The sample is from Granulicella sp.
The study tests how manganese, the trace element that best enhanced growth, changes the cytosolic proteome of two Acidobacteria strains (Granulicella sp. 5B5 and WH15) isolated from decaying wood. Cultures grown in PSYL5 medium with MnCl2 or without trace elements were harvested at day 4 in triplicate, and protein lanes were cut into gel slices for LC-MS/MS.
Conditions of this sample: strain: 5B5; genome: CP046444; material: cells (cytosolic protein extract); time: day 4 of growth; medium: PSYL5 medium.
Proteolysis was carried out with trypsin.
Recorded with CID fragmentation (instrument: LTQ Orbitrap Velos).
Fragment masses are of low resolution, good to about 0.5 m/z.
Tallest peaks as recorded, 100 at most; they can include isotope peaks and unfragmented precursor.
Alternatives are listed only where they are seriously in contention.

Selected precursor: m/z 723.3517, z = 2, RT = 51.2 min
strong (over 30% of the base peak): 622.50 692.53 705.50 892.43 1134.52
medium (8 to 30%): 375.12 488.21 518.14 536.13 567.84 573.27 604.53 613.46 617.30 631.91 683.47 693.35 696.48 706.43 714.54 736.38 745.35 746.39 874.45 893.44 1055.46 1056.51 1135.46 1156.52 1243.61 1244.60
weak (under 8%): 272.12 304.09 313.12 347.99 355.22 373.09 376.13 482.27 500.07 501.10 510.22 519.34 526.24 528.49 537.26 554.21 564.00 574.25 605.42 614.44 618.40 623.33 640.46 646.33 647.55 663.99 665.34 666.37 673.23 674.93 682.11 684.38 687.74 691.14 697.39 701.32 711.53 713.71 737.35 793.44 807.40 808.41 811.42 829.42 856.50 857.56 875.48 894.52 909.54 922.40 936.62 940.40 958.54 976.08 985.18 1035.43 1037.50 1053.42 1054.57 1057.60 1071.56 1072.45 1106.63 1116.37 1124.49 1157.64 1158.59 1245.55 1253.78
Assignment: TTSTYFQELAER, confident, 99%
PTMs: none
Elemental formula: C63H96N16O23
Explained intensity: 44%
Backbone bonds with an ion: 9 of 11
Source protein: 4-hydroxy-3-methylbut-2-en-1-yl diphosphate synthase (flavodoxin) (ispG, A0A7W7ZI32)
Protein positions: 304-315
Order not fixed by the main ion series: E11-R12
Marked peaks:
| m/z | ion |
|---|---|
| 892.43 | y7 |
| 622.50 | y10++ |
| 1055.46 | y8 |
| 893.44 | y7 isotope |
| 745.35 | y6 |
| 613.46 | y10-H2O++ |
| 1243.61 | y10 |
| 375.12 | y3 |
| 617.30 | y5 |
| 874.45 | y7-H2O |
| 1244.60 | y10 isotope |
| 1056.51 | y8 isotope |
| 536.13 | b5-H2O |
| 488.21 | y4 |
| 746.39 | y6 isotope |
| 1156.52 | y9 |
| 714.54 | prec-H2O++ |
| 1157.64 | y9 isotope |
| 304.09 | y2 |
| 1071.56 | b9 |
| 701.32 | b6 |
| 554.21 | b5 |
| 1053.42 | b9-H2O |
| 618.40 | y5 isotope |
| 829.42 | b7 |
| 376.13 | y3 isotope |
| 811.42 | b7-H2O |
| 537.26 | b5-H2O isotope |
| 272.12 | b3-H2O |
| 940.40 | b8-H2O |
| 1037.50 | y8-H2O |
| 1124.49 | b10-H2O |
| 526.24 | a5 |
| 1072.45 | b9 isotope |